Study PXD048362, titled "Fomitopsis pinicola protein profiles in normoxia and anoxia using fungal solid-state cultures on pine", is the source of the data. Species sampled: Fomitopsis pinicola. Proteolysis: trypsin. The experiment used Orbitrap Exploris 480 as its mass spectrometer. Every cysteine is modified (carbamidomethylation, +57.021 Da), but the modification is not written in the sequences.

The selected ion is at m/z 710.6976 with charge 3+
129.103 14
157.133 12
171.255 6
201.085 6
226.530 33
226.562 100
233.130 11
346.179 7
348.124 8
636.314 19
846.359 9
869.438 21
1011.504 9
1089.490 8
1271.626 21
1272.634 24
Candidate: LSLAEM[Oxidation]VVPYAAPEHPHPR - possible
Peak assignments: y7 = 869.438, y9 = 1011.504, y11 = 1271.626, y11^2 = 636.314, int M[Oxidation]VV = 346.179, int AEM[Oxidation] = 348.124, y11 M+1 = 1272.634